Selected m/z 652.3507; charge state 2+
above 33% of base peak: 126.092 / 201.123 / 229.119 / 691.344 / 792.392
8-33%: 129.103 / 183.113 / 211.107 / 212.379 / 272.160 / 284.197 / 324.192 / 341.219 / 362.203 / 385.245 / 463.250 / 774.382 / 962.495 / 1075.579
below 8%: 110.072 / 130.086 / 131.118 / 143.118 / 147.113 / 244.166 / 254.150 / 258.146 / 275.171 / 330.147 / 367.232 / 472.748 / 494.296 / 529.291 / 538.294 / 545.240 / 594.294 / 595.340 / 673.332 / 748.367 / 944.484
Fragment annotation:
* 691.344 = y6
* 126.092 = imm. K(ac)-17
* 792.392 = y7
* 201.123 = a2
* 229.119 = b2
* 962.495 = y8
* 284.197 = internal-IK[+42.0106]
* 463.250 = y4
* 362.203 = y3
* 272.160 = internal-K[+42.0106]T
* 385.245 = internal-IK[+42.0106]T
* 1075.579 = y9
* 324.192 = b3-18
* 211.107 = b2-18
* 774.382 = y7-18
* 129.103 = y1-18
* 330.147 = internal-TPM
* 147.113 = y1
* 545.240 = internal-PMTSQ
* 244.166 = internal-K[+42.0106]T-28
* 367.232 = internal-IK[+42.0106]T-18
* 594.294 = y5
* 275.171 = y2
* 494.296 = b4-18
* 673.332 = y6-18
* 254.150 = internal-K[+42.0106]T-18
* 538.294 = y9^2
* 944.484 = y8-18
* 472.748 = y8-18^2
* 130.086 = y1-17
* 258.146 = y2-17
* 143.118 = imm. K(ac)
* 529.291 = y9-18^2
* 595.340 = b5-18
First choice: EVIK[+42.0106]TPMTSQK (prob. 99%)
Molecular formula: C56H98N14O19S
Precursor error: +1.2 ppm
Cleavages seen: 9 of 10
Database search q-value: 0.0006
Protein: Hydroxyacyl-coenzyme A dehydrogenase, mitochondrial (HADH, Q16836)
Residues: 182-192
Organism: Homo sapiens
Neutral mass: 1302.687 Da
Specificity: one end was not made by the enzyme
Residues whose order the peaks leave open: E1-V2

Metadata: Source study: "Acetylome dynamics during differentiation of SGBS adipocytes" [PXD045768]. The biological material was derived from Homo sapiens. Conditions of this sample: strain: SGBS; material: differentiating adipocytes (cells); treatment: adipogenic differentiation; extract: acetyl-lysine immunoaffinity enriched peptides. Protease used: trypsin. The peptides were measured on Q Exactive HF.